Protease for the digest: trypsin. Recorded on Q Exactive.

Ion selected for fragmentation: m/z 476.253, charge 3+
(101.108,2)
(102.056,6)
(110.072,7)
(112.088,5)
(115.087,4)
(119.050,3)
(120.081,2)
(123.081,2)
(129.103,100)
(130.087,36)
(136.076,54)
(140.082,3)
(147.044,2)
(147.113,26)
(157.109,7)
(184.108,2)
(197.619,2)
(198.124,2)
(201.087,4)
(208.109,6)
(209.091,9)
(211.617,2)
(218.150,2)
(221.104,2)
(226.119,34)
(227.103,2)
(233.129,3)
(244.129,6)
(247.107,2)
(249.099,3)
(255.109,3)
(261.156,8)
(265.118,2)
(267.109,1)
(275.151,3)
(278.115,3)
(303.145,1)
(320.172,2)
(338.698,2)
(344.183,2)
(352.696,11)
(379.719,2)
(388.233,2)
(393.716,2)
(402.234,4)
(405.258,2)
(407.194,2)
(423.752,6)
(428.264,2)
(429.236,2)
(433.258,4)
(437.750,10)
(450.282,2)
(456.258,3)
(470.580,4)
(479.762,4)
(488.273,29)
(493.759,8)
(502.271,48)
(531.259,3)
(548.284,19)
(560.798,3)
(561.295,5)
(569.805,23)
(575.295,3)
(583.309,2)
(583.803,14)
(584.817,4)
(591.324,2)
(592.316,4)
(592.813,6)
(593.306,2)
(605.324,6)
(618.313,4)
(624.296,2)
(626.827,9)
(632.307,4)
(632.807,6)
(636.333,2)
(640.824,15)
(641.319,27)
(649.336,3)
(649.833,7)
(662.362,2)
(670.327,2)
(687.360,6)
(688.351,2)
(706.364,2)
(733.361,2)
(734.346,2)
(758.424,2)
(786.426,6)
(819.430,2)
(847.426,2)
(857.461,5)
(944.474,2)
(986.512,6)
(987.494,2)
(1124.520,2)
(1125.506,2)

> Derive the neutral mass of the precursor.
The calculation (m/z − 1.00728) × 3 returns 1425.737 Da.

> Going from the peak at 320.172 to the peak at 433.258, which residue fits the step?
The gap amounts to 113.086; the matching residue is leucine or isoleucine (L/I) at residue mass 113.084.

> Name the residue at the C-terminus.
Lysine, written K.

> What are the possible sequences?
RYIDRVAEYNK (confidence 99%)

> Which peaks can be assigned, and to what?
K immonium	101.108
E immonium	102.056
R-NH3 immonium	112.088
y1-H2O	129.103
y1-NH3	130.087
Y immonium	136.076
y1	147.113
int(AE)	201.087
y2-NH3	244.129
y2	261.156
int(YN)	278.115
b2-NH3	303.145
b2	320.172
b5-NH3(2+)	344.183
b5(2+)	352.696
b6-NH3(2+)	393.716
b6(2+)	402.234
a3	405.258
y3-NH3	407.194
b7-NH3(2+)	429.236
b3	433.258
b7(2+)	437.750
int(RVAE)	456.258
prec-NH3(3+)	470.580
b8-NH3(2+)	493.759
b8(2+)	502.271
b4-NH3	531.259
b4	548.284
b9-NH3(2+)	575.295
b9(2+)	583.803
y5	624.296
y10-H2O(2+)	626.827
b10-NH3(2+)	632.307
b10-NH3(2+) iso1	632.807
b10(2+)	640.824
b5-NH3	687.360
b6-NH3	786.426
b7-NH3	857.461
b8-NH3	986.512

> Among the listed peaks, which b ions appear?
b2, b3, b4, b5, b6, b7, b8, b9 and b10.

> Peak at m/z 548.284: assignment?
It is b4 at m/z 548.284: the first 4 residues (RYID), charge 1+.